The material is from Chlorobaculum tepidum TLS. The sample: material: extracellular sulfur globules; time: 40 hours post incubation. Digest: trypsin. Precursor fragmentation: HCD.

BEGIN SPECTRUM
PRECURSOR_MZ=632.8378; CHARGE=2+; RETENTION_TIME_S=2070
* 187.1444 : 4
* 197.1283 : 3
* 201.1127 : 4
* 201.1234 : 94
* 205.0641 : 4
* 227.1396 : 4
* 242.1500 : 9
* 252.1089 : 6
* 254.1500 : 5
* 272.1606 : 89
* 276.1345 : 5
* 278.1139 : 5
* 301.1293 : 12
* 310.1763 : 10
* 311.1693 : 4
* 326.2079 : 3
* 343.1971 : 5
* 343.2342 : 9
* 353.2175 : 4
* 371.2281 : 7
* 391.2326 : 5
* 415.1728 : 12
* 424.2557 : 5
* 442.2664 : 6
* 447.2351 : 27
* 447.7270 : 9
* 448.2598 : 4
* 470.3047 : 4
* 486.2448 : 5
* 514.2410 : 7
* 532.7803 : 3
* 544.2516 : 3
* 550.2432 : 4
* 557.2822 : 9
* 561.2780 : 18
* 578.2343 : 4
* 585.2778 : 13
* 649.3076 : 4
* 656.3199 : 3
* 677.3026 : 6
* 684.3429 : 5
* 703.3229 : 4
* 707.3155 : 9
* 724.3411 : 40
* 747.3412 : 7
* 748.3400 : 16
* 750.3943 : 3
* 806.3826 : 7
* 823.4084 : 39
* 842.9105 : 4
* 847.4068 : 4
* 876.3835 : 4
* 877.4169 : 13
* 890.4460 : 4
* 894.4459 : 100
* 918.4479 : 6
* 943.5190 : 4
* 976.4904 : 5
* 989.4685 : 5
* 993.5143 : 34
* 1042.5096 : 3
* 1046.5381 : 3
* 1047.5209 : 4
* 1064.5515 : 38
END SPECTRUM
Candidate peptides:
#1 SLAVAVYNHYK: very strong
Modified residues: none
Molecular formula: C59H89N15O16
Calculated monoisotopic mass: 1263.6612 Da
Precursor mass error: -0.1 ppm
Matched intensity: 79%
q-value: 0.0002
Organism: Chlorobaculum tepidum
Order not fixed by the main ion series: S1-L2, Y10-K11
Fragment annotation: y2 (310.1763), y3 (447.2351), y4 (561.2780), y5 (724.3411), y6 (823.4084), y7 (894.4459), y7++ (447.7270), y8 (993.5143), y9 (1064.5515), y9++ (532.7803), b2 (201.1234), b3 (272.1606), b4 (371.2281), b5 (442.2664), y4-NH3 (544.2516), y5-NH3 (707.3155), y6-NH3 (806.3826), y7-NH3 (877.4169), y8-NH3 (976.4904), y9-NH3 (1047.5209), b3-H2O (254.1500), b4-H2O (353.2175), b5-H2O (424.2557), a4 (343.2342), internal-AVA (242.1500), internal-NH (252.1089), internal-YN (278.1139), internal-HY (301.1293), internal-YNH (415.1728), internal-VYNH (514.2410), internal-YNHY (578.2343)